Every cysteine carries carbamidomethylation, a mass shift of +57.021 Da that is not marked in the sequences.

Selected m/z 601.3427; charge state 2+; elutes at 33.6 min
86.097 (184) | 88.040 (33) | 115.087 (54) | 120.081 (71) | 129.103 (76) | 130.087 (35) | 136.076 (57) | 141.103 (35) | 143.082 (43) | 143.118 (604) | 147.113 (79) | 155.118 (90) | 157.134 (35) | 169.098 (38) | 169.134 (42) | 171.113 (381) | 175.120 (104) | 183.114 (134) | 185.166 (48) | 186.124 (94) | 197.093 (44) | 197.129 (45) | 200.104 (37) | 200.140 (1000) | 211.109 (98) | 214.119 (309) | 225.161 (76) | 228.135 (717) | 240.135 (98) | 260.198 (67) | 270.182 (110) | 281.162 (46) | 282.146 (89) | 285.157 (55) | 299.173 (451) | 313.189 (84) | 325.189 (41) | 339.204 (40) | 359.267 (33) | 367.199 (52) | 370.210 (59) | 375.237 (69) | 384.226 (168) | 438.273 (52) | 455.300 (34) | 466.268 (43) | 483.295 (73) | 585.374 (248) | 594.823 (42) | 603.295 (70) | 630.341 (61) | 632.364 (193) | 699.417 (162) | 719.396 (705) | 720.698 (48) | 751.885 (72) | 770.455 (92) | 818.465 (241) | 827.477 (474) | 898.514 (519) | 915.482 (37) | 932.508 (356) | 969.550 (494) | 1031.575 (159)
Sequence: AVVNVSGTDVLK
Conf.: 99%
Other candidates: none close
Molecular formula: C52H92N14O18
Monoisotopic mass: 1200.6714 Da
Mass error: -0.5 ppm
Backbone bonds with an ion: 8 of 11
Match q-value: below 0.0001
Peak identities: 86.097 = immonium L/I, 88.040 = immonium D, 129.103 = y1-H2O, 130.087 = y1-NH3, 143.118 = a2, 147.113 = y1, 171.113 = b2, 260.198 = y2, 270.182 = b3, 313.189 = int(VVN), 359.267 = y3, 367.199 = b4-NH3, 384.226 = b4, 455.300 = a5, 466.268 = b5-NH3, 483.295 = b5, 632.364 = y6, 719.396 = y7, 818.465 = y8, 915.482 = y9-NH3, 932.508 = y9, 1031.575 = y10

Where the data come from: Sample details: organism: mouse cecal microbiota; treatment: 100% U-13C glucose labelling; medium: deoxygenated M9 medium with 0.3 g/L sodium thioglycolate; setting: anaerobic incubation. The protein sample was treated with trypsin for digestion. These are HCD spectra acquired on Orbitrap Fusion Lumos.